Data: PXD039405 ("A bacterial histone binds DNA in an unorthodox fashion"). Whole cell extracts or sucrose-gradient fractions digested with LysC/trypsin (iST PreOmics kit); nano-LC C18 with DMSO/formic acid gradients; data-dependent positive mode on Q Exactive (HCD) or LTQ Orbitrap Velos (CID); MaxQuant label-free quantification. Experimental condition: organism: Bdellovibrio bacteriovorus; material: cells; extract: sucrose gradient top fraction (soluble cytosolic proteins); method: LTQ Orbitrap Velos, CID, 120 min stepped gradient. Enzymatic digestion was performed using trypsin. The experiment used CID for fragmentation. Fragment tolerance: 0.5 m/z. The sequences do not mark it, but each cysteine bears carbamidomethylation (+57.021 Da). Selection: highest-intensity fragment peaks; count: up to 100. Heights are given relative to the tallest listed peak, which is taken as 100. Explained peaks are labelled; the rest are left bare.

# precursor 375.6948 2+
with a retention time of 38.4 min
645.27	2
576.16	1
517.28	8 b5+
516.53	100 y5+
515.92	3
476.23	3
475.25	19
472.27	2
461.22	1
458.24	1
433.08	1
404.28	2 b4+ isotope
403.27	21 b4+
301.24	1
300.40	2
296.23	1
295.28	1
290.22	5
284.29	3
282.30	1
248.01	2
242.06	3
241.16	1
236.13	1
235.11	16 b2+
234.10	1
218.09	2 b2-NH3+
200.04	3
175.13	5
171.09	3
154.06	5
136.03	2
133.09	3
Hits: {"SFAPNSK": "70%"}